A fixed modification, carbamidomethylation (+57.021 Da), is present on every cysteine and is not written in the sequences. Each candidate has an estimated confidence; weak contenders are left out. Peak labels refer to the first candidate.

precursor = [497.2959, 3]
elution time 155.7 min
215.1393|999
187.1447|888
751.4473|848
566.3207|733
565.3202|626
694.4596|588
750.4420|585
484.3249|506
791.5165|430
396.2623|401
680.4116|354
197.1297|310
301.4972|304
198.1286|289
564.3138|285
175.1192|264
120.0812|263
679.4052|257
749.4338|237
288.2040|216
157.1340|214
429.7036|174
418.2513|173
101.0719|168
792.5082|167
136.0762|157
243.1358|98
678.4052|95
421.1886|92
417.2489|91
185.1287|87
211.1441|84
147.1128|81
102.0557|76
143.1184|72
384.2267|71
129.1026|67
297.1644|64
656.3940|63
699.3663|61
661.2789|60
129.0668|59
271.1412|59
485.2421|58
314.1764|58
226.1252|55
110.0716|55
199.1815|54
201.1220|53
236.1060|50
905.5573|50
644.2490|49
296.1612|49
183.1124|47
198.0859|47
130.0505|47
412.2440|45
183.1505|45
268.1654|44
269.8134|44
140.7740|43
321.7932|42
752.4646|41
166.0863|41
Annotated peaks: b2 (215.1393); a2 (187.1447); y6 (694.4596); y4 (484.3249); y7 (791.5165); y7(2+) (396.2623); b2-18 (197.1297); y1 (175.1192); y2 (288.2040); imm. E (102.0557); b7 (699.3663); y8 (905.5573)
Ranked matches:
1. TLIGAENPPLPVLR (very high)
Precursor mass error: -0.4 ppm
Intensity explained: 38%
Cleavages seen: 7 of 13
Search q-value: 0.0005
From protein: IQ motif containing GTPase activating protein 2 (IQGAP2, A0A8V0Y7K9)
Location: 855-868
Organism: Gallus gallus
Measured neutral mass: 1488.866 Da

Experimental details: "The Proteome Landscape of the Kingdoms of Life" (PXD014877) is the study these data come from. The digest was prepared with trypsin. Instrument: Q Exactive; fragmentation: HCD.